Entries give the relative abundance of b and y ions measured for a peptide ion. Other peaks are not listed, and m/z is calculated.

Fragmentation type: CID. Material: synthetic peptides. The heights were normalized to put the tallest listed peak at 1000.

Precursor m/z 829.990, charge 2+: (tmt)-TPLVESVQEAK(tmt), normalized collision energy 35
331.218, 350 <b1>
376.276, 160 <y1>
447.313, 290 <y2>
541.355, 140 <b3>
559.816, 10 <y8(2+)>
576.355, 150 <y3>
640.423, 220 <b4>
664.885, 150 <y10(2+)>
704.414, 270 <y4>
769.466, 230 <b5>
803.482, 100 <y5>
856.498, 80 <b6>
890.514, 330 <y6>
955.566, 110 <b7>
1019.557, 350 <y7>
1083.625, 80 <b8>
1118.625, 140 <y8>
1212.667, 210 <b9>
1231.710, 30 <y9>
1283.704, 110 <b10>
1328.762, 1000 <y10>

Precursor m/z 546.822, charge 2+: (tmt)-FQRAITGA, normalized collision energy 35
248.124, 287 <y3>
358.706, 712 <y7(2+)>
361.208, 23 <y4>
366.721, 540 <b4(2+)>
377.239, 322 <b1>
423.263, 678 <b5(2+)>
432.245, 92 <y5>
473.787, 805 <b6(2+)>
502.298, 1000 <b7(2+)>
505.297, 310 <b2>
588.346, 149 <y6>
661.398, 103 <b3>
716.405, 839 <y7>
732.435, 92 <b4>
845.519, 276 <b5>
946.567, 57 <b6>
1003.589, 11 <b7>

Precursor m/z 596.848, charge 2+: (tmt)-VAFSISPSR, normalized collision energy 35
175.119, 70 <y1>
323.680, 40 <y6(2+)>
329.239, 460 <b1>
359.204, 90 <y3>
400.276, 310 <b2>
446.236, 120 <y4>
547.344, 250 <b3>
559.320, 130 <y5>
634.376, 290 <b4>
646.352, 280 <y6>
747.460, 340 <b5>
793.420, 420 <y7>
834.492, 870 <b6>
864.457, 1000 <y8>
1018.577, 180 <b8>

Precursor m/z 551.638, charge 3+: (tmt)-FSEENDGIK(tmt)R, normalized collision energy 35
175.119, 20 <y1>
351.745, 1000 <y4(2+)>
377.239, 30 <b1>
409.258, 20 <y5(2+)>
464.271, 10 <b2>
466.280, 120 <y6(2+)>
530.801, 100 <y7(2+)>
593.313, 70 <b3>
595.322, 20 <y8(2+)>
638.838, 40 <y9(2+)>
702.482, 20 <y4>
722.356, 90 <b4>
739.898, 150 <b9(2+)>
836.399, 10 <b5>
951.426, 270 <b6>
1008.447, 20 <b7>